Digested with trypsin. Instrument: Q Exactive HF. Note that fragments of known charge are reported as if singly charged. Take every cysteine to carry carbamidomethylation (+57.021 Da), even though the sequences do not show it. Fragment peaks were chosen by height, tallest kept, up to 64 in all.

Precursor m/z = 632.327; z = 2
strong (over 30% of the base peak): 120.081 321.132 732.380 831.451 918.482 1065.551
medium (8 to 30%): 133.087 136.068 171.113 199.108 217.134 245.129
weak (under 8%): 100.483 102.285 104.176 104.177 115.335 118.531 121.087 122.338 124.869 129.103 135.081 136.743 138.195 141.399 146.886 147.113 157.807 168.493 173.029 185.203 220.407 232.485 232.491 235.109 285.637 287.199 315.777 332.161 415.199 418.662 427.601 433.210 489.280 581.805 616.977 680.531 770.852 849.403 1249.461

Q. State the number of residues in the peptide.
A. 11 residues in total.

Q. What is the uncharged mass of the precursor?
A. Take the m/z, subtract 1.00728, multiply what remains by 2, and you get 1262.639 Da.

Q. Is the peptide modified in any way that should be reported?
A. No, none.

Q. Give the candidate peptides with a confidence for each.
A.
* TPFSVGWQSVR, 99%

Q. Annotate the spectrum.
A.
m/z 489.280: y4
m/z 732.380: y6
m/z 831.451: y7
m/z 918.482: y8
m/z 1065.551: y9
m/z 581.805: y10++
m/z 199.108: b2
m/z 433.210: b4
m/z 415.199: b4-H2O
m/z 171.113: a2
m/z 217.134: int PF-CO
m/z 235.109: int FS
m/z 245.129: int PF
m/z 332.161: int PFS
m/z 120.081: Imm-F

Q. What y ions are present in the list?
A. y4, y6, y7, y8, y9 and y10.

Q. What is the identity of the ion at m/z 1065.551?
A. That's y9 at m/z 1065.551, in other words the last 9 residues (FSVGWQSVR), charge 1+.